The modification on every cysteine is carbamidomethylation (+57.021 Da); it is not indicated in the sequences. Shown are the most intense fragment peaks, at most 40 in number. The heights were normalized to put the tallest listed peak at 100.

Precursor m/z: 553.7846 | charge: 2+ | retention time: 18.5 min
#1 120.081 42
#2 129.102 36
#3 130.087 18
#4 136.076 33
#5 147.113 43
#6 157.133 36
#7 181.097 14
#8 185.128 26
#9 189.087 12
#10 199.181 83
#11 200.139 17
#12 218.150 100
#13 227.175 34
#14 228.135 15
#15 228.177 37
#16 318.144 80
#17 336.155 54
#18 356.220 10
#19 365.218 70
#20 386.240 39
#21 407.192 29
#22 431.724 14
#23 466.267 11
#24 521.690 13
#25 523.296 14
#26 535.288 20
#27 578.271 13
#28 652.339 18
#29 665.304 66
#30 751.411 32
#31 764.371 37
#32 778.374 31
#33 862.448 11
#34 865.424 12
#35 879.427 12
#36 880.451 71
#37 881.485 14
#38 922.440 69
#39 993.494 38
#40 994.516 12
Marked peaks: y5 (578.271); y6 (665.304); y7 (764.371); y8 (865.424); y9 (922.440); b2 (185.128); a2 (157.133)
First choice: LAGTVSCVGSR
Confidence: near certain, 99%
Could also be: none
PTMs: only the fixed ones
Molecular formula: C44H79N15O16S
Precursor mass error: -0.3 ppm
Share of listed intensity explained: 19%
Backbone bonds with an ion: 5 of 10
Specificity: one end was not made by the enzyme
Stretches of unproven order: L1-A2, C7-R11

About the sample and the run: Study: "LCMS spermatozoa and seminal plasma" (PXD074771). Source species: Equus caballus. Paired proteomic comparison of seminal plasma and spermatozoa fractions obtained from the same ejaculates of adult stallions. The aim is to compare abundance-based functional specialization between the two semen compartments. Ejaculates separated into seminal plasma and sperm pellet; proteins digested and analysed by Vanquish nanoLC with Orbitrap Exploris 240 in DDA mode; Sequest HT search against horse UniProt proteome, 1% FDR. Conditions of this sample: material: spermatozoa (semen pellet). The protease used was trypsin. Spectra were acquired by HCD fragmentation.